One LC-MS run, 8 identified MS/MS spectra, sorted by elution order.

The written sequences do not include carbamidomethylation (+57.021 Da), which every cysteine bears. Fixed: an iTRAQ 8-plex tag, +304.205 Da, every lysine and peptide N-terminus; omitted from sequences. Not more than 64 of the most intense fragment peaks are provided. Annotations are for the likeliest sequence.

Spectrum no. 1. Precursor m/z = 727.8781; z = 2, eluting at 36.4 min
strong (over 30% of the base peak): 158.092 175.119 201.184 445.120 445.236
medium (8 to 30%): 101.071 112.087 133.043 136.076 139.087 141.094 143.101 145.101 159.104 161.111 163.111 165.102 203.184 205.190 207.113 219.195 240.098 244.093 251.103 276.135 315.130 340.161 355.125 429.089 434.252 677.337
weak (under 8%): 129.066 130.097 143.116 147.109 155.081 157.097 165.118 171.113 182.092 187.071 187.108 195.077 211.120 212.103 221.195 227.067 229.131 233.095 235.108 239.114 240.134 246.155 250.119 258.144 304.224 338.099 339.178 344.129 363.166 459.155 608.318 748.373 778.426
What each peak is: 175.119 is y1; 246.155 is y2; 608.318 is y5; 778.426 is y7; 434.252 is b1; 677.337 is b3; 748.373 is b4; 158.092 is y1-NH3; 229.131 is y2-NH3; 101.071 is imm(Q); 112.087 is imm(R-NH3)
Proposed peptide: EQDAVSFQAR, probability 0.99

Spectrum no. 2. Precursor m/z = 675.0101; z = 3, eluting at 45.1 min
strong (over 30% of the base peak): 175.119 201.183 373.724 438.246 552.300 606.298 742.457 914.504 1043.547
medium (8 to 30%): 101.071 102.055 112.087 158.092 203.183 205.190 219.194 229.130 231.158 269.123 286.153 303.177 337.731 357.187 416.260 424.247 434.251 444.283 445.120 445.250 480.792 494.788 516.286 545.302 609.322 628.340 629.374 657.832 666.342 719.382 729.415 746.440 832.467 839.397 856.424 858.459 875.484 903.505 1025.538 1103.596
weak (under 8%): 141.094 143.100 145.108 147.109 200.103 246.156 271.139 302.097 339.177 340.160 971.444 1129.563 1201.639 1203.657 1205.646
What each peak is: 175.119 is y1; 303.177 is y2; 416.260 is y3; 545.302 is y4; 231.158 is b1(2+); 746.440 is b4; 373.724 is b4(2+); 875.484 is b5; 438.246 is b5(2+); 494.788 is b6(2+); 1103.596 is b7; 552.300 is b7(2+); 609.322 is b8(2+); 666.342 is b9(2+); 158.092 is y1-NH3; 286.153 is y2-NH3; 628.340 is y5-CH4SO; 856.424 is y7-CH4SO; 971.444 is y8-CH4SO; 729.415 is b4-NH3; 858.459 is b5-NH3; 657.832 is b9-NH3(2+); 302.097 is internal-GDE; 101.071 is imm(Q); 102.055 is imm(E); 112.087 is imm(R-NH3)
Proposed peptide: RIGDELDNNM(ox)ELQR, probability 0.99

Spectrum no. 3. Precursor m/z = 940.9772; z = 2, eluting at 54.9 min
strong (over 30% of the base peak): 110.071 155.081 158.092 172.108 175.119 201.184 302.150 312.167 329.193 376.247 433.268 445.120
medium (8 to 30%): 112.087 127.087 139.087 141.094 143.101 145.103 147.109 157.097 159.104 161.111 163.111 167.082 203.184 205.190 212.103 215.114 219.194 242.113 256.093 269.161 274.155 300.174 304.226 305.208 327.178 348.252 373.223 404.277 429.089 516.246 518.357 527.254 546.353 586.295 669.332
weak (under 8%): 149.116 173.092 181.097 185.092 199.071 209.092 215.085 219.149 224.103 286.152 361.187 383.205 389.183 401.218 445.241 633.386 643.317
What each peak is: 175.119 is y1; 329.193 is y3; 586.295 is y6; 376.247 is b1; 433.268 is b2; 546.353 is b3; 633.386 is b4; 158.092 is y1-NH3; 215.114 is y2-NH3; 312.167 is y3-NH3; 669.332 is y7-CH4SO; 348.252 is a1; 518.357 is a3; 224.103 is internal-SPG-H2O; 242.113 is internal-SPG; 302.150 is internal-PGF; 389.183 is internal-SPGF; 401.218 is internal-PGFV; 516.246 is internal-PGFVD; 112.087 is imm(R-NH3); 305.208 is cleaved tag
Proposed peptide: AGLSPGFVDM(ox)GAEPGR, probability 0.90

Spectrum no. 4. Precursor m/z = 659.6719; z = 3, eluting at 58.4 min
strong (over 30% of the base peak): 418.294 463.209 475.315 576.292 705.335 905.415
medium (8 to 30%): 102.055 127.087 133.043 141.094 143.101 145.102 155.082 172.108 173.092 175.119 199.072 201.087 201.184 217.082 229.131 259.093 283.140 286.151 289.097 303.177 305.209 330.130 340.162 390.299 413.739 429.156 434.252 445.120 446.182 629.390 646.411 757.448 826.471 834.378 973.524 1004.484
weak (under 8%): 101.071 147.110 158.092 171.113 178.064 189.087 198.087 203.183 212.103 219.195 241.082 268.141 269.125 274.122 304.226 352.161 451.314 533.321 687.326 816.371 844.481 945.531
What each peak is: 175.119 is y1; 303.177 is y2; 463.209 is y3; 576.292 is y4; 705.335 is y5; 834.378 is y6; 905.415 is y7; 1004.484 is y8; 418.294 is b1; 475.315 is b2; 629.390 is b4; 757.448 is b5; 844.481 is b6; 973.524 is b7; 158.092 is y1-NH3; 286.151 is y2-NH3; 446.182 is y3-NH3; 687.326 is y5-H2O; 816.371 is y6-H2O; 826.471 is b6-H2O; 390.299 is a1; 945.531 is a7; 127.087 is internal-GP-CO; 155.082 is internal-GP; 171.113 is internal-VA; 173.092 is internal-AE-CO; 189.087 is internal-SE-CO; 199.072 is internal-SE-H2O; 201.087 is internal-AE; 212.103 is internal-GPG; 217.082 is internal-SE; 241.082 is internal-EE-H2O; 259.093 is internal-EE; 274.122 is internal-LC; 283.140 is internal-PGQ; 289.097 is internal-CQ; 330.130 is internal-AEE; 340.162 is internal-GPGQ; 101.071 is imm(Q); 102.055 is imm(E); 133.043 is imm(C(cam)); 305.209 is cleaved tag
Proposed peptide: LGPGQSEVAEELCQR, probability 0.99

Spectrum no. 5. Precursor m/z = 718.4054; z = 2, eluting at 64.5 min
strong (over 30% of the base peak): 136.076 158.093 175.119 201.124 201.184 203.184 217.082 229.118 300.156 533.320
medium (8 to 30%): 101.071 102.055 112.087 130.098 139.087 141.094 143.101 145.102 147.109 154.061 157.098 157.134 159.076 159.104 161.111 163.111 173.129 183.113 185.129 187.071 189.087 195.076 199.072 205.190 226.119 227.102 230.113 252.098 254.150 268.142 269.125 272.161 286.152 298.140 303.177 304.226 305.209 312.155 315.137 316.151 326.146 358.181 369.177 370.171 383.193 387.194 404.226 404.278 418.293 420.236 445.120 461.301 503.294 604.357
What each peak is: 175.119 is y1; 303.177 is y2; 404.226 is y3; 503.294 is y4; 418.293 is b1; 533.320 is b2; 604.357 is b3; 158.093 is y1-NH3; 286.152 is y2-NH3; 387.194 is y3-NH3; 254.150 is internal-ALS-H2O; 272.161 is internal-ALS; 298.140 is internal-SEV-H2O; 300.156 is internal-DAL; 316.151 is internal-SEV; 101.071 is imm(Q); 102.055 is imm(E); 112.087 is imm(R-NH3); 305.209 is cleaved tag
Proposed peptide: IDALSEVTQR, probability 0.99

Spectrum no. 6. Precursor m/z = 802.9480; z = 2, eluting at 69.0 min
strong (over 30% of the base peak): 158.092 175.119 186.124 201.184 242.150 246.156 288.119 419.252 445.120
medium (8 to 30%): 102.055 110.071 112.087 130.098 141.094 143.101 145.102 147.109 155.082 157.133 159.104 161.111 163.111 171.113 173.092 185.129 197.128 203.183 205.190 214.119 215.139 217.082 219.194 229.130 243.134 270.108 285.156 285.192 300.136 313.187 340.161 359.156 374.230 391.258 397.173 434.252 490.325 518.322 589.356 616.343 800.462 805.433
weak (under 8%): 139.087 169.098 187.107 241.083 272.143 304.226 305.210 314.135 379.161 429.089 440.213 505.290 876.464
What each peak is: 175.119 is y1; 246.156 is y2; 616.343 is y6; 800.462 is y8; 419.252 is b1; 518.322 is b2; 589.356 is b3; 805.433 is b5; 876.464 is b6; 158.092 is y1-NH3; 229.130 is y2-NH3; 391.258 is a1; 490.325 is a2; 242.150 is internal-ALG; 270.108 is internal-ATD-H2O; 288.119 is internal-ATD; 313.187 is internal-ALGA; 359.156 is internal-ATDA; 102.055 is imm(E); 112.087 is imm(R-NH3); 305.210 is cleaved tag
Proposed peptide: NVATDALGALEAR, probability 0.99

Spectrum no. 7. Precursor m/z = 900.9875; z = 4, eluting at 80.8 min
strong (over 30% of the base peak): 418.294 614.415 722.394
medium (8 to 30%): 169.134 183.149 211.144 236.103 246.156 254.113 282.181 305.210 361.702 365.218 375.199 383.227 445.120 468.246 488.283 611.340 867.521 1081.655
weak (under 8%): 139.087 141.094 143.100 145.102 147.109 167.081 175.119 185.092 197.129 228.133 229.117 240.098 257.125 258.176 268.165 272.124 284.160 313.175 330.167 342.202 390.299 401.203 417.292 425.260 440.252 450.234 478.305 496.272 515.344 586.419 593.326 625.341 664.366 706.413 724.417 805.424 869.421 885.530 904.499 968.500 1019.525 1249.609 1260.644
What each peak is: 175.119 is y1; 246.156 is y2; 375.199 is y3; 488.283 is y4; 625.341 is y5; 313.175 is y5(2+); 722.394 is y6; 361.702 is y6(2+); 869.421 is y7; 968.500 is y8; 1260.644 is y22(2+); 418.294 is b1; 515.344 is b2; 614.415 is b3; 885.530 is b6; 1081.655 is b8; 805.424 is y7-CH4SO; 904.499 is y8-CH4SO; 1019.525 is y9-CH4SO; 1249.609 is y11-CH4SO; 867.521 is b6-H2O; 390.299 is a1; 586.419 is a3; 167.081 is internal-PS-H2O; 169.134 is internal-PV-CO; 183.149 is internal-PI-CO; 185.092 is internal-PS; 197.129 is internal-PV; 211.144 is internal-PI; 228.133 is internal-VQ; 229.117 is internal-ID; 254.113 is internal-PSS-H2O; 257.125 is internal-QQ; 272.124 is internal-PSS; 282.181 is internal-PIA; 284.160 is internal-VPS; 330.167 is internal-TID; 342.202 is internal-IDL; 383.227 is internal-PIAT; 401.203 is internal-ATID; 468.246 is internal-PVPSS; 478.305 is internal-PVPIA; 611.340 is internal-PIATID; 305.210 is cleaved tag
Proposed peptide: IPVPSSPVPIATIDLVQQQTEDVM(ox)PHIEAR, probability 0.90

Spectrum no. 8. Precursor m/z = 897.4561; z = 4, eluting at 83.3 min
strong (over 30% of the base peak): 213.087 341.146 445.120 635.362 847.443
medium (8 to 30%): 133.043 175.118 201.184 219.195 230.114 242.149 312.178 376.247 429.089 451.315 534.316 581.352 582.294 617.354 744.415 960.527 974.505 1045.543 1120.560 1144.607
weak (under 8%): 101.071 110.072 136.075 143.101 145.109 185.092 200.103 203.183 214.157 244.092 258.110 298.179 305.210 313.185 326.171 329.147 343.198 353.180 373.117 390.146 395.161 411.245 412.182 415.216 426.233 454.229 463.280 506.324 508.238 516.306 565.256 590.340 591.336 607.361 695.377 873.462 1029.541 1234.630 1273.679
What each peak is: 175.118 is y1; 312.178 is y2; 411.245 is y3; 581.352 is y5; 744.415 is y6; 873.462 is y7; 974.505 is y8; 1045.543 is y9; 1144.607 is y10; 376.247 is b1; 463.280 is b2; 534.316 is b3; 635.362 is b4; 847.443 is b6; 960.527 is b7; 1120.560 is b8; 516.306 is b3-H2O; 617.354 is b4-H2O; 506.324 is a3; 607.361 is a4; 185.092 is internal-PD-CO; 200.103 is internal-AQ; 213.087 is internal-PD; 214.157 is internal-QL-CO; 230.114 is internal-TQ; 242.149 is internal-QL; 244.092 is internal-DQ; 258.110 is internal-QE; 313.185 is internal-QLA; 326.171 is internal-PDI; 329.147 is internal-AQE; 341.146 is internal-PDQ; 373.117 is internal-CPD; 454.229 is internal-PDQL; 582.294 is internal-PDQLQ; 695.377 is internal-PDQLQL; 101.071 is imm(Q); 110.072 is imm(H); 133.043 is imm(C(cam)); 136.075 is imm(Y); 305.210 is cleaved tag
Proposed peptide: ASATPDICPDQLQLAQEATQVATEYGLVHR, probability 0.99

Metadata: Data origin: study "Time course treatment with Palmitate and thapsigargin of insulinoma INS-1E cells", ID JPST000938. Sample: Rattus rattus. The sample was digested using trypsin. The measurements used LTQ Orbitrap Velos as the mass spectrometer and HCD for fragmentation.